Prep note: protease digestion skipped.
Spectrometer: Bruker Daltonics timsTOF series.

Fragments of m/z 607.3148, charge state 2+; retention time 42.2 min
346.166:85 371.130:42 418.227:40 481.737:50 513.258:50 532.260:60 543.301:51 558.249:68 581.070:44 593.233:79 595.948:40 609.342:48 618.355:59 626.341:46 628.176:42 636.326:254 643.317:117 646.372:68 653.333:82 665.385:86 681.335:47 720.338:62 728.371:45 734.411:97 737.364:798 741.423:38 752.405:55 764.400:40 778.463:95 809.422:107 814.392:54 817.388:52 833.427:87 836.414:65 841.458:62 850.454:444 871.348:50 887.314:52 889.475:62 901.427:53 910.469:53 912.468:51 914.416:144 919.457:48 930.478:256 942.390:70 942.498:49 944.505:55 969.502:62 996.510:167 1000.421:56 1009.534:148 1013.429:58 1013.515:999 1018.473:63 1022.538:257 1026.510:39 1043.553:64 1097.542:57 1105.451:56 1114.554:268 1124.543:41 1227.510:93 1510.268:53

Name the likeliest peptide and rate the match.
VTYITRFQW
Posterior probability: 99%

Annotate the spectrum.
{"1013.515": "y7", "737.364": "y5", "850.454": "y6", "1114.554": "y8", "1009.534": "b8", "734.411": "b6", "833.427": "y6-NH3", "720.338": "y5-NH3"}

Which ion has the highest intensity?
m/z 1013.515 is labelled y7, which refers to the last 7 residues (YITRFQW), charge 1+.

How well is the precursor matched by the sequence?
Expected m/z 607.3218; deviation -11.6 ppm.

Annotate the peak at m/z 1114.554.
The ion at m/z 1114.554 is y8, corresponding to the last 8 residues (TYITRFQW), charge 1+.

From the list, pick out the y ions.
y5, y6, y7 and y8.